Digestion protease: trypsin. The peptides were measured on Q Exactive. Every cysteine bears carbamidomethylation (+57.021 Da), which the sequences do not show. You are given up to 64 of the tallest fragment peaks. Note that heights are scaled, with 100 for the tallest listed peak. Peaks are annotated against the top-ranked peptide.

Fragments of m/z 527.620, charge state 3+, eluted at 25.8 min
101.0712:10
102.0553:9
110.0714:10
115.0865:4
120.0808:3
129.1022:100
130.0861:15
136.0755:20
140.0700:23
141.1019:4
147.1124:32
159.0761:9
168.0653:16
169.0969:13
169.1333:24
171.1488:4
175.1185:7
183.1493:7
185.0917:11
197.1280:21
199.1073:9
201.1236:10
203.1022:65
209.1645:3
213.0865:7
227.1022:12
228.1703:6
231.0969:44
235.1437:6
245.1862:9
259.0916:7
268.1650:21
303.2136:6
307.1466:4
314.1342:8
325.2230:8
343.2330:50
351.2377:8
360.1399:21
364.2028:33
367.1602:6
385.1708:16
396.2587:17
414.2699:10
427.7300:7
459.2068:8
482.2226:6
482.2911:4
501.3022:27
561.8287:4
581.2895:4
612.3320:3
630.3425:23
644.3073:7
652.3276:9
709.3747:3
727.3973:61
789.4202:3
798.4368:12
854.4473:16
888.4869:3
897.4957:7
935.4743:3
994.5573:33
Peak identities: 147.1124 y1, 343.2330 y3, 414.2699 y4, 501.3022 y5, 630.3425 y6, 727.3973 y7, 364.2028 y7²⁺, 798.4368 y8, 897.4957 y9, 994.5573 y10, 561.8287 y11²⁺, 231.0969 b2, 360.1399 b3, 459.2068 b4, 427.7300 b8²⁺, 129.1022 y1-H2O, 130.0861 y1-NH3, 228.1703 y2-H2O, 325.2230 y3-H2O, 396.2587 y4-H2O, 612.3320 y6-H2O, 213.0865 b2-H2O, 203.1022 a2, 141.1019 int(AP-CO), 159.0761 int(SA), 169.0969 int(AP), 169.1333 int(PV-CO), 197.1280 int(PV), 199.1073 int(PE-CO), 227.1022 int(PE), 259.0916 int(EE), 268.1650 int(PVA), 314.1342 int(PES), 385.1708 int(APES), 482.2226 int(PESAP), 581.2895 int(PVAPES), 102.0553 immonium E
Top candidate: TEEVKPVAPESAPVK [almost certain, 99%]
Chemical formula: C70H117N17O24; Backbone bonds with an ion: 12 of 14; Protein's organism: Riptortus pedestris; Neutral mass: 1579.838 Da; Stretches of unproven order: T1-E2, P13-V14